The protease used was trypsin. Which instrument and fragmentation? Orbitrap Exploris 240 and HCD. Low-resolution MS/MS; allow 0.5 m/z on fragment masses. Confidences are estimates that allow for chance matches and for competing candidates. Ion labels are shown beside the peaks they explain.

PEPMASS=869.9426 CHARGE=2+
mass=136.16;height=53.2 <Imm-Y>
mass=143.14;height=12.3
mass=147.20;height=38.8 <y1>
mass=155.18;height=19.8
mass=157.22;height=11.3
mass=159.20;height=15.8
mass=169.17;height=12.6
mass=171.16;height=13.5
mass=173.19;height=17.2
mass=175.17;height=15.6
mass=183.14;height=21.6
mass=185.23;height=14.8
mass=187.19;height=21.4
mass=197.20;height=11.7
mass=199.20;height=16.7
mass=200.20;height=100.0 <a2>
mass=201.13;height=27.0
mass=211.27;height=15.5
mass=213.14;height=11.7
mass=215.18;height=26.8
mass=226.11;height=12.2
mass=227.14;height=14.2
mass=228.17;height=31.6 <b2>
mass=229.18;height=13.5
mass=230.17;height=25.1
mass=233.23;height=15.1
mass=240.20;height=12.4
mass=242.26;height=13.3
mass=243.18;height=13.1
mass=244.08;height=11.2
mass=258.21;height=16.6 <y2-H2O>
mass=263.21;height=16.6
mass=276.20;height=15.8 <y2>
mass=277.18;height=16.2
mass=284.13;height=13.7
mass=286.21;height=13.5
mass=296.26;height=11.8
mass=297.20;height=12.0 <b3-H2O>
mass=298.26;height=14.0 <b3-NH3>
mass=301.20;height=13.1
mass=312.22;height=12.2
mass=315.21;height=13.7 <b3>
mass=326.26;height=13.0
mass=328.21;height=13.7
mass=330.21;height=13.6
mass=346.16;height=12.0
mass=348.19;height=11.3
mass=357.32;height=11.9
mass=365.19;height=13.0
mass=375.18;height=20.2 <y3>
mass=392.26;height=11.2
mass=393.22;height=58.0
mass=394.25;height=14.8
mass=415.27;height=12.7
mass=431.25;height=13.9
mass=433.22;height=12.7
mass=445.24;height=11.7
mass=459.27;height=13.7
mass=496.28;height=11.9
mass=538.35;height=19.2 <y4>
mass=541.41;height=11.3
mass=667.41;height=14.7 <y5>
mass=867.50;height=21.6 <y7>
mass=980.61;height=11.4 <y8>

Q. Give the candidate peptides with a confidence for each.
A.
1. NISTEDVISIEYVEK (very high)